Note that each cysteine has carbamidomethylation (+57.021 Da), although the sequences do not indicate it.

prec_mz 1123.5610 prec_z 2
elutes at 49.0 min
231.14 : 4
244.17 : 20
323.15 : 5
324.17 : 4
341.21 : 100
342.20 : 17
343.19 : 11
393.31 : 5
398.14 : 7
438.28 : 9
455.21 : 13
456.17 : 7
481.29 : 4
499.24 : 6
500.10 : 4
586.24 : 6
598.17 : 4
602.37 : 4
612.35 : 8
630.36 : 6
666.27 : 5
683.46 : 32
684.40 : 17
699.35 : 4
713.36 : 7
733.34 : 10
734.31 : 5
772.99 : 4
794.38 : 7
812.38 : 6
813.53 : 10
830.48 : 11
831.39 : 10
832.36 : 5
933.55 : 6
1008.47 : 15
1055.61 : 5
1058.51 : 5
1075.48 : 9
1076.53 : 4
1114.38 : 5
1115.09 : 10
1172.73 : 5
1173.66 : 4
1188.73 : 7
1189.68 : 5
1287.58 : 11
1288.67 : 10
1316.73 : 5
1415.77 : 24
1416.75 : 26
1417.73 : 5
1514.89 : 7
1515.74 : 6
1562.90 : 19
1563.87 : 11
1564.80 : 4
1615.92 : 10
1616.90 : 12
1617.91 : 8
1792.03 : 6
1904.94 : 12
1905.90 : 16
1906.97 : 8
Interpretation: TEGGATLTVKDDQVFPMN[Deamidated]PPK (fair)
Measured neutral mass: 2245.107 Da
Fragment ions: b2+ at 231.14, y2+ at 244.17, y3+ at 341.21, b5-H2O+ at 398.14, y4-H2O+ at 438.28, b6-H2O+ at 499.24, a7+ at 602.37, b7-H2O+ at 612.35, b7+ at 630.36, y6+ at 684.40, b8-H2O+ at 713.36, b9-H2O+ at 812.38, y7-H2O+ at 813.53, b9+ at 830.48, y19++ at 1008.47, b11-H2O+ at 1055.61, y9+ at 1058.51, b12+ at 1188.73, b12+ M+1 at 1189.68, y11+ at 1288.67, b13+ at 1316.73, b14+ at 1415.77, y12+ at 1416.75, y12+ M+1 at 1417.73, b15+ at 1562.90, b15+ M+1 at 1563.87, y14+ at 1616.90, y14+ M+1 at 1617.91, b18+ at 1905.90, b18+ M+1 at 1906.97

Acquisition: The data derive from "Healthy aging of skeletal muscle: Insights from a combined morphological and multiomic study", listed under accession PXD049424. Derived from Homo sapiens. Conditions of this sample: material: skeletal muscle biopsy; clinical group: healthy (no neuromuscular disorder); extract: whole tissue protein lysate, tryptic digest. Enzymatic digestion was performed using trypsin. Tandem mass spectra were obtained on Orbitrap Fusion Lumos by means of HCD fragmentation. MS2 resolution: low (0.5 m/z tolerance).